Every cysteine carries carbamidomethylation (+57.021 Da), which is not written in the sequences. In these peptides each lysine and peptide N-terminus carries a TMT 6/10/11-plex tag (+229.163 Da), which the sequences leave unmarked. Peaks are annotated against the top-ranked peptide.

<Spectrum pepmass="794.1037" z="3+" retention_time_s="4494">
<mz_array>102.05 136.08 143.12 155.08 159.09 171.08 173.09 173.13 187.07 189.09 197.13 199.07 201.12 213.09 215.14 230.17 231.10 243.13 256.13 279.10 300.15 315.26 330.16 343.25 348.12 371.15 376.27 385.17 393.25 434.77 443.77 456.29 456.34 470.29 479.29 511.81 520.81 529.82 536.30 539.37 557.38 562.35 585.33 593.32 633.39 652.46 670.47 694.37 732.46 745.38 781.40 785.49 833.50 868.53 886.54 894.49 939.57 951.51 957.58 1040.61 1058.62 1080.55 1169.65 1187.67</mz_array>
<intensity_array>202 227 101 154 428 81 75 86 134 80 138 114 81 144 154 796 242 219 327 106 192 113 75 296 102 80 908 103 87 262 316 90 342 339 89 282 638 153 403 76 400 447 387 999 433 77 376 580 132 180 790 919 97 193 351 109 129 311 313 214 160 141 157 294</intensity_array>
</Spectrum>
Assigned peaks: 102.05: immonium E, 155.08: int. TA-H2O, 171.08: int. ST-H2O, 173.09: int. TA, 173.13: int. LS-CO, 187.07: int. EG, 189.09: int. ST, 197.13: int. IT-H2O, 201.12: int. LS, 213.09: int. TE-H2O, 215.14: int. IT, 230.17: cleaved tag, 231.10: int. TE, 243.13: int. EI, 300.15: int. IEG, 315.26: a1, 330.16: int. TLD, 343.25: b1, 376.27: y1, 456.34: b2, 536.30: y2, 539.37: b3-H2O, 557.38: b3, 593.32: y3, 652.46: b4-H2O, 670.47: b4, 694.37: y4, 781.40: y5, 785.49: b5, 868.53: b6-H2O, 886.54: b6, 894.49: y6, 939.57: b7-H2O, 951.51: y7, 957.58: b7, 1040.61: b8-H2O, 1058.62: b8, 1080.55: y8, 1169.65: b9-H2O, 1187.67: b9
Candidates:
1. IITLDTATEIEGLSTGCK (prob. 99%)
Modified residues: only the fixed ones | Molecular formula: C97[13C]8H180N22[15N]2O35S | Theoretical neutral mass: 2379.2973 Da | Mass error: -3.4 ppm | Explained intensity: 68% | Cleavages seen: 17 of 17 | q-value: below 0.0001 | Protein: Transcriptional regulator Kaiso (Zbtb33, Q8BN78) | Residues: 413-430 | Organism: Mus musculus | Measured neutral mass: 2379.289 Da | Residues the ladder does not order: none

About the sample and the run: Organism of origin: Mus musculus. Sample details: material: CD4+ T cell blasts; extract: streptavidin affinity purification; mixed: p110δ-AviTag vs control pull-down, unstimulated vs TCR-stimulated. Proteins were cut into peptides with trypsin. Tandem mass spectra were obtained on Q Exactive Plus by means of HCD fragmentation.